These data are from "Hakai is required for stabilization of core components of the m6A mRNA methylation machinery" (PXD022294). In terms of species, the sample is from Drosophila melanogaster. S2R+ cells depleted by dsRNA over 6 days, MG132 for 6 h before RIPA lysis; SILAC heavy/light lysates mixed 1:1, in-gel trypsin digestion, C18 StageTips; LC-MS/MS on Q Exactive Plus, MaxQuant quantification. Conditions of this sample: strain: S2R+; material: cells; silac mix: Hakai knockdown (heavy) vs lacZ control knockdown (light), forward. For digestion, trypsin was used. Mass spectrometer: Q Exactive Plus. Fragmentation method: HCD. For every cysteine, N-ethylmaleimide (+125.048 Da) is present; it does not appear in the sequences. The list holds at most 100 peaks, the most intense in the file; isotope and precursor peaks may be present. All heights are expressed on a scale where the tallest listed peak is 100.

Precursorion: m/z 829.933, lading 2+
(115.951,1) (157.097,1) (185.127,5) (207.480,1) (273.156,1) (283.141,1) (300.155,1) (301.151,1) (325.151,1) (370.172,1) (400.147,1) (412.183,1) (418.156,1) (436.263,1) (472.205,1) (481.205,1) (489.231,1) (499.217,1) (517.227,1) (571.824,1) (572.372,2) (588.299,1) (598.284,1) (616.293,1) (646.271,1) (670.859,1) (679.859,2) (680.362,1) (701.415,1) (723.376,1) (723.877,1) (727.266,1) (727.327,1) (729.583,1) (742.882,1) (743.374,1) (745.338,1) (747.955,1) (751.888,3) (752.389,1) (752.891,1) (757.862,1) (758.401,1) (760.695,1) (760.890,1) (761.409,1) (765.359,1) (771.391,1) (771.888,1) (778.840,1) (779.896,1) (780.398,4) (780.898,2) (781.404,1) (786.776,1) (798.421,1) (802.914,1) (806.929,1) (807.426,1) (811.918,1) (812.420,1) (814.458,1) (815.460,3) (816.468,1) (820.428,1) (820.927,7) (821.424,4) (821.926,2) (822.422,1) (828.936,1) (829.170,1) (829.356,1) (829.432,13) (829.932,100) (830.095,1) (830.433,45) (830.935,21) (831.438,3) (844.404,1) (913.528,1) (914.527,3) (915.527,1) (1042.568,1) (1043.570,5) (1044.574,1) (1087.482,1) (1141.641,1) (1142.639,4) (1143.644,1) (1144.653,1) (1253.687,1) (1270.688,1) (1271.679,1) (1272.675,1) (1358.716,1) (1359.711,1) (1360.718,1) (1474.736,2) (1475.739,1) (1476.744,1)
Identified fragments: 185.127: y1; 300.155: y2; 436.263: y3; 572.372: y4; 701.415: y5; 815.460: y6; 914.527: y7; 1043.570: y8; 1142.639: y9; 571.824: y9 2+; 1271.679: y10; 1358.716: y11; 679.859: y11 2+; 723.376: y12 2+; 751.888: y13 2+; 780.398: y14 2+; 157.097: b2; 301.151: b4; 517.227: b6; 616.293: b7; 745.338: b8; 844.404: b9; 1087.482: b11; 1474.736: b14; 670.859: y11-H2O 2+; 742.882: y13-H2O 2+; 743.374: y13-NH3 2+; 771.391: y14-H2O 2+; 283.141: b4-H2O; 370.172: b5-H2O; 499.217: b6-H2O; 598.284: b7-H2O; 727.327: b8-H2O; 273.156: a4; 489.231: a6; 588.299: a7; 820.927: precursor-H2O 2+; 829.932: precursor 2+; 472.205: EVNE internal; 680.362: y11 2+ isotope; 723.877: y12 2+ isotope; 752.389: y13 2+ isotope; 752.891: y13 2+ 2nd isotope; 771.888: y14-H2O 2+ isotope; 780.898: y14 2+ isotope; 781.404: y14 2+ 2nd isotope; 816.468: y6 isotope; 821.424: precursor-H2O 2+ isotope; 821.926: precursor-H2O 2+ 2nd isotope; 822.422: precursor-H2O 2+ 3rd isotope; 830.433: precursor 2+ isotope; 830.935: precursor 2+ 2nd isotope; 831.438: precursor 2+ 3rd isotope; 915.527: y7 isotope; 1044.574: y8 isotope; 1143.644: y9 isotope; 1144.653: y9 2nd isotope; 1272.675: y10 isotope; 1359.711: y11 isotope; 1360.718: y11 2nd isotope; 1475.739: b14 isotope; 1476.744: b14 2nd isotope
Shortlist: {"VGGSSEVEVNEK[Label:13C(6)15N(2)]K[Label:13C(6)15N(2)]DR[Label:13C(6)15N(4)]": "very strong"}
Modifications: a heavy SILAC label on K12, a heavy SILAC label on K13 and a heavy SILAC label on R15
Calculated mass: 1657.8481 Da
Explained intensity: 88%
Cleavages seen: 14 of 14
From protein: Heat shock protein 60A (Hsp60A, O02649)
Residues: 402-416
Measured neutral mass: 1657.851 Da
Residues the ladder does not order: none